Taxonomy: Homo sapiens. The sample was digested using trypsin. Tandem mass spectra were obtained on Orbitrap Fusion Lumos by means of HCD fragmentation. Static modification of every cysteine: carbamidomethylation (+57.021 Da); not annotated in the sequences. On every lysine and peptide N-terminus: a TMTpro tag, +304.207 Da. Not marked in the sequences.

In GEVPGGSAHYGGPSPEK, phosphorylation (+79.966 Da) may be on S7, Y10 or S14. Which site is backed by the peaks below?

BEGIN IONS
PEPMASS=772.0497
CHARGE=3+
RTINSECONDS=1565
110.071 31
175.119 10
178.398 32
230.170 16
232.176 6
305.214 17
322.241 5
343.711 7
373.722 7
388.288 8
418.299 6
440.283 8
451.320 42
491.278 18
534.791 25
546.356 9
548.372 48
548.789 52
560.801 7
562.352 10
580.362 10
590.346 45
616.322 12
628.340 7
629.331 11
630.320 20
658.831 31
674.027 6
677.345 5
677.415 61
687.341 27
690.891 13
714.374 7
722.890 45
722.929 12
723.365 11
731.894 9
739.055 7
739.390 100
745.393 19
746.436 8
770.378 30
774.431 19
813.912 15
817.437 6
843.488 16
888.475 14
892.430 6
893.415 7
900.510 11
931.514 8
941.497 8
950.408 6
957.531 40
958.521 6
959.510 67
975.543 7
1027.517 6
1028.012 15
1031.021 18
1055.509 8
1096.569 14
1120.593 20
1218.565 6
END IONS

Site = S14; peptide = GEVPGGSAHYGGPS[Phospho]PEK. The assignment to S14 agrees with b10²⁺ at 630.320, b11²⁺ at 658.831 and b12²⁺ at 687.341, while the assignment to Y10 does not. The assignment to S14 agrees with b9²⁺ at 548.789, b11²⁺ at 658.831 and b8 at 959.510, while the assignment to S7 does not.

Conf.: secure
Assignments:
  739.390 p-H3PO4³⁺
  959.510 b8
  677.415 y3
  548.789 b9²⁺
  590.346 b3
  451.320 y1
  957.531 y7-H3PO4
  658.831 b11²⁺
  110.071 imm H
  770.378 b14-H3PO4²⁺
  687.341 b12²⁺
  1120.593 y8-H3PO4
  630.320 b10²⁺
  491.278 b2
  305.214 cleaved tag
  843.488 y5-H3PO4
  813.912 y14-H3PO4²⁺
  1096.569 b9
  888.475 b7
  900.510 y6-H3PO4
  629.331 y9-H3PO4²⁺
  580.362 y2
  562.352 a3
  1055.509 y7
  746.436 y4-H3PO4
  931.514 a8
  941.497 b8-H2O
  373.722 y4-H3PO4²⁺
  560.801 y8-H3PO4²⁺
  1218.565 y8